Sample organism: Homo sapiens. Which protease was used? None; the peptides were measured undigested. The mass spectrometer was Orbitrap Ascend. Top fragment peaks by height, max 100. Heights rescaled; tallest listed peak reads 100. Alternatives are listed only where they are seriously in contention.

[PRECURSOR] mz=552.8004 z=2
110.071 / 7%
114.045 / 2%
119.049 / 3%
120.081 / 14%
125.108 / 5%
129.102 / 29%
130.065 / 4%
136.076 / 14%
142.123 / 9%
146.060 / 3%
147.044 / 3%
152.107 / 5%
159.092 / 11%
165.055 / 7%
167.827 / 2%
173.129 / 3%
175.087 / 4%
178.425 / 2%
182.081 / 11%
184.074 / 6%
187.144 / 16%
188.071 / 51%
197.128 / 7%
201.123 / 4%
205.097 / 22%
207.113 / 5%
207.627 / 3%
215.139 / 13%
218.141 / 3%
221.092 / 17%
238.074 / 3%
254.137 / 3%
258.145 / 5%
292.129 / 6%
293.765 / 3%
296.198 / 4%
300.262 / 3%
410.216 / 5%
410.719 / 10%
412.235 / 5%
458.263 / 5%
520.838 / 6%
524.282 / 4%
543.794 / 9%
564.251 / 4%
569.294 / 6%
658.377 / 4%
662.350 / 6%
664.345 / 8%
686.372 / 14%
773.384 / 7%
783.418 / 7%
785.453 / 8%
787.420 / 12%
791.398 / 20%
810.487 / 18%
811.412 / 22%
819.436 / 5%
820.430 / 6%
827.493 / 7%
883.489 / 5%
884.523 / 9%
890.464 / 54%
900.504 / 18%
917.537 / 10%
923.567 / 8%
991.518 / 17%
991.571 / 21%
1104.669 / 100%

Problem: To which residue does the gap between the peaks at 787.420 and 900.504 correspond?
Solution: Gap: 113.084 | Match: leucine or isoleucine (L/I) | Residue mass: 113.084

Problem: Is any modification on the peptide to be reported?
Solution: No, none to report.

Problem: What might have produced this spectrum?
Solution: LTVEKSELW
Confidence: almost certain, 99%

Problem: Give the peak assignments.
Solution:
| m/z | ion |
|---|---|
| 159.092 | immonium W |
| 187.144 | a2+ |
| 197.128 | b2-H2O+ |
| 205.097 | y1+ |
| 215.139 | b2+ |
| 296.198 | b3-H2O+ |
| 458.263 | TVEK internal |
| 543.794 | p-H2O++ |
| 658.377 | b6+ |
| 662.350 | y5+ |
| 773.384 | y6-H2O+ |
| 787.420 | b7+ |
| 791.398 | y6+ |
| 890.464 | y7+ |
| 900.504 | b8+ |
| 991.518 | y8+ |

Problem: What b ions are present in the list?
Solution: b2, b6, b7 and b8.